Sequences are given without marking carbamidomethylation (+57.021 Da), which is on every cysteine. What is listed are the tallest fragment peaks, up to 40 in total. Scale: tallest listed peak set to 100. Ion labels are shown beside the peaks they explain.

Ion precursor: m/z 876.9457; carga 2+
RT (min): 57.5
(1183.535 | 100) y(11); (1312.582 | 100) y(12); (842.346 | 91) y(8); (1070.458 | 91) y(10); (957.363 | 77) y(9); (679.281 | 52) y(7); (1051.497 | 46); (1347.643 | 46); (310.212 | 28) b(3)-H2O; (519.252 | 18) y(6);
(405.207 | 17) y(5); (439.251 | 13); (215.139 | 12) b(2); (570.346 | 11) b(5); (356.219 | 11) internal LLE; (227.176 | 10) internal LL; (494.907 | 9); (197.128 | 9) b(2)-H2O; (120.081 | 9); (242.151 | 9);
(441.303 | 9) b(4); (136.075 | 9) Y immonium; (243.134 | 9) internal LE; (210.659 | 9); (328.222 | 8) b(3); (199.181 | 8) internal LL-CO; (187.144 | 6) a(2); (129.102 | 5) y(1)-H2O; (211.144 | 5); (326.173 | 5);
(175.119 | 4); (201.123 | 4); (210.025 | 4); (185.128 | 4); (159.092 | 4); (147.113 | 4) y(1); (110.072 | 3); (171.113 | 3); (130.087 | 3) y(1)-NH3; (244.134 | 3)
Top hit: LTLLELLDYCNSGGGK, probability 0.99
Theoretical neutral mass: 1751.8764 Da
Mass error: +0.3 ppm
Precursor neutral mass: 1751.877 Da
Order taken from the database: L1-T2, S12-G15

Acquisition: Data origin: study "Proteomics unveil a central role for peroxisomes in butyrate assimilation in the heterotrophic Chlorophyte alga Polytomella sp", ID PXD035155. Sample source (organism): Polytomella sp. SAG 198.80. Experimental condition: strain: SAG 198.80; material: cells; medium: HAP medium with acetate (1 gC/L); time: exponential growth phase. Digestion was done with trypsin. Instrument of acquisition: Q Exactive HF.